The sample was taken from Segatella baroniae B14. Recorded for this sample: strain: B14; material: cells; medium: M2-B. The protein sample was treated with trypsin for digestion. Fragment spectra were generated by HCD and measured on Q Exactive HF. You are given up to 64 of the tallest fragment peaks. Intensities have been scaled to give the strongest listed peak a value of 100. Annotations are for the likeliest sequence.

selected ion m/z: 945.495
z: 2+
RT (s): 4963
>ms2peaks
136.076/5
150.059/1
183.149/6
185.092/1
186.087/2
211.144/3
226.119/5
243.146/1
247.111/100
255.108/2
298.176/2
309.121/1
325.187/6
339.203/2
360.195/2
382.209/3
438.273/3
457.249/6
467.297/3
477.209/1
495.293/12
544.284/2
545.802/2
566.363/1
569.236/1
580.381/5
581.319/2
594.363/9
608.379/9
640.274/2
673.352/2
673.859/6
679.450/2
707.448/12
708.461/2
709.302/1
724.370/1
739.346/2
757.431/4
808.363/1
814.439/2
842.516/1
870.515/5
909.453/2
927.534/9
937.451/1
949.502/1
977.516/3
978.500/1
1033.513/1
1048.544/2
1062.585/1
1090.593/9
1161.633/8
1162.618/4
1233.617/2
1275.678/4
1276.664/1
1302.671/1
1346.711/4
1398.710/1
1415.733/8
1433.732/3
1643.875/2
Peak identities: y1 = 150.059, y2 = 247.111, y3 = 360.195, y4 = 457.249, y5 = 544.284, b2 = 211.144, b3 = 339.203, b4 = 438.273, b5 = 495.293, b6 = 608.379, b7 = 707.448, b8 = 870.515, b9 = 927.534, b10 = 1090.593, b11 = 1161.633, b12 = 1275.678, b13 = 1346.711, b14 = 1433.732, b16 = 1643.875, b14-H2O = 1415.733, a2 = 183.149, a5 = 467.297, a6 = 580.381, a7 = 679.450, a8 = 842.516, int(SP) = 185.092, int(AN) = 186.087, int(PQ) = 226.119, int(SPL) = 298.176, int(PQV) = 325.187, int(PQVG) = 382.209, int(PQVGIV) = 594.363, Imm-Y = 136.076
Proposed sequence: LPQVGIVYGYANASPLPM
Estimated confidence: very strong, 99%
Modified residues: none
Molecular formula: C88H136N20O24S
Calculated monoisotopic mass: 1888.9757 Da
Backbone bonds with an ion: 16 of 17
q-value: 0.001
From protein: Putative L-asparaginase (PBR_1713, D8DV97)
Residues: 235-252
Peptide ends: one end was not made by the enzyme
Order not fixed by the main ion series: L1-P2